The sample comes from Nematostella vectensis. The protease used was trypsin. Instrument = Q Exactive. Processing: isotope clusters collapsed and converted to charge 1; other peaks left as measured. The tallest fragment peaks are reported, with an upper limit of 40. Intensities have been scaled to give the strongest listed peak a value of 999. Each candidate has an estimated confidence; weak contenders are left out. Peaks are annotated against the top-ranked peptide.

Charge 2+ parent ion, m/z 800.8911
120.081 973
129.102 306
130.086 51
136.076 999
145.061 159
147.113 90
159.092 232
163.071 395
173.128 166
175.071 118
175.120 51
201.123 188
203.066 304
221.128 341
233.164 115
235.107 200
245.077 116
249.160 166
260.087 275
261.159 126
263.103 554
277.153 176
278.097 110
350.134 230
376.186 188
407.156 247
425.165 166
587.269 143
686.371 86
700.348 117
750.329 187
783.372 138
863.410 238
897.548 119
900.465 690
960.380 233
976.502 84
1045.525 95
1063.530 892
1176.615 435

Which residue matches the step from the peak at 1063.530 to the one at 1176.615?
The step is 113.085; leucine or isoleucine (L/I) has residue mass 113.084 and matches it.

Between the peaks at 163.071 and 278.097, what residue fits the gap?
Measured gap 115.026 versus residue mass 115.027: a match to aspartate (D).

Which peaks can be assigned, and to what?
120.081 -> immonium F, 136.076 -> immonium Y, 145.061 -> y2-H2O, 163.071 -> y2, 173.128 -> a2, 175.071 -> int(DS-CO), 201.123 -> b2, 203.066 -> int(DS), 233.164 -> int(IF-CO), 235.107 -> int(FD-CO), 245.077 -> int(ED), 249.160 -> int(YI-CO), 260.087 -> y3-H2O, 261.159 -> int(IF), 263.103 -> int(FD), 277.153 -> int(YI), 278.097 -> y3, 350.134 -> int(FDS), 376.186 -> int(IFD), 407.156 -> y4-H2O, 425.165 -> y4, 686.371 -> b6, 900.465 -> b8, 1045.525 -> b9-H2O, 1063.530 -> b9, 1176.615 -> b10

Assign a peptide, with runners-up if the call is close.
- SLLKEDDVYIFDSG	0.99

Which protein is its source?
Gelsolin-like domain-containing protein (NEMVEDRAFT_v1g243391, A7S7K4), residues 300 to 313.

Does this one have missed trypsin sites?
1 left uncut: after K4.

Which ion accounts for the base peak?
m/z 136.076 is identified as immonium Y, representing the immonium ion of tyrosine.

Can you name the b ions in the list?
b2, b6, b8, b9 and b10.